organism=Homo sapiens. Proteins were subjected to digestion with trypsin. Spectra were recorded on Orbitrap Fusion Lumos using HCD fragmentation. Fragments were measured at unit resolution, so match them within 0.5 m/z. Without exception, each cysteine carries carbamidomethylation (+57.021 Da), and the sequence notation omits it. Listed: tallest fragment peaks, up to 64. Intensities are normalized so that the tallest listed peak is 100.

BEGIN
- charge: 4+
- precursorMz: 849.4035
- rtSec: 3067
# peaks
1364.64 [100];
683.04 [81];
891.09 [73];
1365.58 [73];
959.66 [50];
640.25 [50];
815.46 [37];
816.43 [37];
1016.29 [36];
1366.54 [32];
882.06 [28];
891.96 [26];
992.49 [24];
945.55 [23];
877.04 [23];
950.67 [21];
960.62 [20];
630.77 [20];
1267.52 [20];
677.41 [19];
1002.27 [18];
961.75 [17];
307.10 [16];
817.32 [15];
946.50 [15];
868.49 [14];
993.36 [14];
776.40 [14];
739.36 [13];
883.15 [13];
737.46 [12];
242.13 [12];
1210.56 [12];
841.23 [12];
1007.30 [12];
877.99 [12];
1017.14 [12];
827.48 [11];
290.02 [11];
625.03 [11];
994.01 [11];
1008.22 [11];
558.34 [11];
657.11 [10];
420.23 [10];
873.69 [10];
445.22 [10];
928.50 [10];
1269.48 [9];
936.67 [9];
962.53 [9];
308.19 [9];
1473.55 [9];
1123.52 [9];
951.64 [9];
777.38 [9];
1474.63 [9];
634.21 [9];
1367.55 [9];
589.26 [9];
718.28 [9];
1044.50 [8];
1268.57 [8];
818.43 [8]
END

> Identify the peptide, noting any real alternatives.
1. EAEKQNYLAEHCPPLHIPGSMSEVQELCK - 0.99

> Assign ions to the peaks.
307.10 (y2), 420.23 (y3), 558.34 (a5), 640.25 (b16^3), 677.41 (y5), 683.04 (y12^2), 737.46 (b12^2), 739.36 (y13^2), 776.40 (y6), 882.06 (b15-H2O^2), 891.09 (b15^2), 950.67 (b16-H2O^2), 959.66 (b16^2), 992.49 (y8), 993.36 (y8+i), 1016.29 (b17^2), 1123.52 (y9), 1210.56 (y10), 1267.52 (y11), 1268.57 (y11+i), 1364.64 (y12), 1365.58 (y12+i), 1473.55 (b12), 1474.63 (b12+i)

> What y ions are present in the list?
y2, y3, y5, y6, y8, y9, y10, y11, y12 and y13.

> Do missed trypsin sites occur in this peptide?
The chain stayed uncut after K4, which makes 1.

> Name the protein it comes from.
Troponin I, fast skeletal muscle (TNNI2, P48788), residues 38 to 66.

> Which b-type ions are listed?
b12, b15, b16 and b17.